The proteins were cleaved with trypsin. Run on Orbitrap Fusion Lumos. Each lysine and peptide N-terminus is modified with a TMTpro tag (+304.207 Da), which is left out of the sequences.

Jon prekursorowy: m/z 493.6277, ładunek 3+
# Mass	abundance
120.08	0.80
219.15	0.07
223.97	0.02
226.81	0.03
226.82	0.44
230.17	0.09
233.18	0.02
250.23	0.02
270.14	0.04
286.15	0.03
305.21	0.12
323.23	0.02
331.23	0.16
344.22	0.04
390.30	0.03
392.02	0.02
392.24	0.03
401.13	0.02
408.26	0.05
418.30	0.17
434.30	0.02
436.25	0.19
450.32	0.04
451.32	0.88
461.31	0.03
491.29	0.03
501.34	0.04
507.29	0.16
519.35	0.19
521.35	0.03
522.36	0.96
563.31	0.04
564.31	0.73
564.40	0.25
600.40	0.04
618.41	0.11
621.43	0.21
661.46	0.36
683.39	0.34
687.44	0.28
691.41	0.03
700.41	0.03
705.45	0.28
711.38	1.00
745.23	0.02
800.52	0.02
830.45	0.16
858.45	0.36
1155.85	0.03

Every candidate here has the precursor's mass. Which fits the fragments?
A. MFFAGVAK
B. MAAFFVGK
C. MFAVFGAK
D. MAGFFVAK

D fits best.

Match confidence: almost certain, 99%
Explained peaks: y1 = 451.32, y2 = 522.36, y3 = 621.43, b1 = 436.25, b2 = 507.29, b3 = 564.31, b4 = 711.38, b5 = 858.45, y1-NH3 = 434.30, a1 = 408.26, a4 = 683.39, a5 = 830.45, imm(F) = 120.08, cleaved tag = 305.21